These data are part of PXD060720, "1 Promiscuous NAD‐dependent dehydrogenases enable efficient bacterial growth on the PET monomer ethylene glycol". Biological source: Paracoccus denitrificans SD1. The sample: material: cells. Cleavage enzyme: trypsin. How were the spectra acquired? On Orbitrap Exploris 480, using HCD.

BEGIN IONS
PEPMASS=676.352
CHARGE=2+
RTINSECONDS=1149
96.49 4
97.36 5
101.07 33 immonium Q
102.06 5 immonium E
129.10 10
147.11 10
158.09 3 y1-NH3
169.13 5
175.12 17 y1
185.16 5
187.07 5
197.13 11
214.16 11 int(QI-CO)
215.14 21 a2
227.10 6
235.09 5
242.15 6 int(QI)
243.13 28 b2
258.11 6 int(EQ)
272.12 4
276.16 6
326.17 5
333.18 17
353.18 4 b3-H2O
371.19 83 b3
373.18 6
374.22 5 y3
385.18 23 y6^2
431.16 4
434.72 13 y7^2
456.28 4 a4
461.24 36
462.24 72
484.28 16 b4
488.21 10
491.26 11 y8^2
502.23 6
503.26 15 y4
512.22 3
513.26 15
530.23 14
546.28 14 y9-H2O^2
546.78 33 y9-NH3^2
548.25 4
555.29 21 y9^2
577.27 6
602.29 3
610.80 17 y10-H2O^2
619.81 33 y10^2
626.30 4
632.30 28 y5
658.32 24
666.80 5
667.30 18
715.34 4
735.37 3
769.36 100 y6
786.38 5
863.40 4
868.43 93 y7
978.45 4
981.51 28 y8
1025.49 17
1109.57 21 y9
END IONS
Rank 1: IEQIVHEEQAR - 0.99
Theoretical neutral mass: 1350.6892 Da
Backbone bonds with an ion: 9 of 10
Protein: Proline--tRNA ligase (proS, A1B1L0)
Location: 53-63
Species: Paracoccus denitrificans
Neutral mass: 1350.689 Da
Residues whose order the peaks leave open: Q9-A10